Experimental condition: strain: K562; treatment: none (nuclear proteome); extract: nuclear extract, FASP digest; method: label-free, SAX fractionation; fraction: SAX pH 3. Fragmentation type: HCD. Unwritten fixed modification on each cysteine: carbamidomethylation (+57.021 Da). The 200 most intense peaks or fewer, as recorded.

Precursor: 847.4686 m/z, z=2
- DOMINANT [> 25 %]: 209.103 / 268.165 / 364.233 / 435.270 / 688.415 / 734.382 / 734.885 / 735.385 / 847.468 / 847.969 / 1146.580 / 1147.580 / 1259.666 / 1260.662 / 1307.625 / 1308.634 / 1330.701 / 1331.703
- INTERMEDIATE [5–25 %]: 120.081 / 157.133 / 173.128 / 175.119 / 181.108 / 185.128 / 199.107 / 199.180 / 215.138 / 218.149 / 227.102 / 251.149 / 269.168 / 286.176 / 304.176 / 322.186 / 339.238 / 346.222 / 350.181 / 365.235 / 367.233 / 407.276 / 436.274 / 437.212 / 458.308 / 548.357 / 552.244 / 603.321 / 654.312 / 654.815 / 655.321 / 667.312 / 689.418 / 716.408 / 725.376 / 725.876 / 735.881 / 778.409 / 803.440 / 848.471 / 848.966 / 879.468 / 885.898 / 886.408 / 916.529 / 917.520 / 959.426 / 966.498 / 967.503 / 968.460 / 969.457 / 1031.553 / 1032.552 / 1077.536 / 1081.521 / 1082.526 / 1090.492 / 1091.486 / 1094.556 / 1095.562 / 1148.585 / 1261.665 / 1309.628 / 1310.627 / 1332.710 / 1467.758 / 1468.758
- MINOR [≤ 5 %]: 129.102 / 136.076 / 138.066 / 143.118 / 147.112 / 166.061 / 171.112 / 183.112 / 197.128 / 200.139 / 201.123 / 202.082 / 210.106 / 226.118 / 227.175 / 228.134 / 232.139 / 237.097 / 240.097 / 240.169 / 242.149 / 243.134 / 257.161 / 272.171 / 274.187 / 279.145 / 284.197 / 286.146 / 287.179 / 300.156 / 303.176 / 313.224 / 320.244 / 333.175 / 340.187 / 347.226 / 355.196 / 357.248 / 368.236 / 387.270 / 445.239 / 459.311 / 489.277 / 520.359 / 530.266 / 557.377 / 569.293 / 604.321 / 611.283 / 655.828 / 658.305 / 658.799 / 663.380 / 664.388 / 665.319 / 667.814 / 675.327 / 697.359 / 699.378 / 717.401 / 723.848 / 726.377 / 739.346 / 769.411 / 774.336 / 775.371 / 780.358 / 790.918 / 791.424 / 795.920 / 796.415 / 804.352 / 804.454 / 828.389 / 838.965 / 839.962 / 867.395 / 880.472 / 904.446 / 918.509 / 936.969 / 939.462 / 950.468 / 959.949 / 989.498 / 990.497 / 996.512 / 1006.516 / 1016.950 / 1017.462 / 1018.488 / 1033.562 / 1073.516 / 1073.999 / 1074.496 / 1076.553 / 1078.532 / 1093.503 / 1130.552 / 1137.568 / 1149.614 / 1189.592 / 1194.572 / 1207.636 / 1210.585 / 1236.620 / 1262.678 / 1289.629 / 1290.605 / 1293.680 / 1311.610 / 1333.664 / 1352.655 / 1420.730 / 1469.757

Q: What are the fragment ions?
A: 175.12 = y1 +R, 274.19 = y2 +V, 387.27 = y3 +I, 458.31 = y4 +A, 557.38 = y5 +V, 688.42 = y6 +M, 803.44 = y7 +D, 916.53 = y8 +L, 1031.55 = y9 +D, 1146.58 = y10 +D, 1259.67 = y11 +L, 1330.70 = y12 +A, 1467.76 = y13 +H, 734.38 = y13 2+, 790.92 = y14 2+ +I, 227.18 = b2 +LI, 364.23 = b3 +H, 435.27 = b4 +A, 548.36 = b5 +L, 663.38 = b6 +D, 778.41 = b7 +D, 1006.52 = b9 +LD, 1236.62 = b11 +MV, 257.16 = y2-NH3, 725.38 = y13-H2O 2+, 346.22 = b3-H2O, 199.18 = a2, 407.28 = a4, 520.36 = a5, 847.47 = p 2+, 143.12 = internal-VA-CO, 157.13 = internal-AL-CO, 171.11 = internal-VA, 181.11 = internal-HA-CO, 185.13 = internal-AL, 209.10 = internal-HA, 251.15 = internal-IH, 284.20 = internal-VAI, 300.16 = internal-ALD, 322.19 = internal-IHA, 437.21 = internal-HALD, 210.11 = internal-HA isotope, 347.23 = b3-H2O isotope, 365.24 = b3 isotope, 436.27 = b4 isotope, 459.31 = y4 isotope, 664.39 = b6 isotope, 689.42 = y6 isotope, 725.88 = y13-H2O 2+ isotope, 726.38 = y13-H2O 2+ 2nd isotope, 734.89 = y13 2+ isotope, 735.39 = y13 2+ 2nd isotope, 735.88 = y13 2+ 3rd isotope, 791.42 = y14 2+ isotope, 847.97 = p 2+ isotope, 848.47 = p 2+ 2nd isotope, 848.97 = p 2+ 3rd isotope, 1032.55 = y9 isotope, 1033.56 = y9 2nd isotope, 1147.58 = y10 isotope, 1148.59 = y10 2nd isotope, 1260.66 = y11 isotope, 1261.67 = y11 2nd isotope, 1262.68 = y11 3rd isotope, 1331.70 = y12 isotope, 1332.71 = y12 2nd isotope, 1468.76 = y13 isotope, 1469.76 = y13 2nd isotope

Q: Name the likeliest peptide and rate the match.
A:
1) LIHALDDLDMVAIVR [0.99]

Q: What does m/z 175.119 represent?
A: The peak at m/z 175.119 comes from y1, that is, the last residue (R), charge 1+.

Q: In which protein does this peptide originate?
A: X-ray repair cross-complementing protein 5 (XRCC5, P13010), residues 380 to 394.

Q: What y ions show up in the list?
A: y1, y2, y3, y4, y5, y6, y7, y8, y9, y10, y11, y12, y13 and y14.

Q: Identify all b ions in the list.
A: b2, b3, b4, b5, b6, b7, b9 and b11.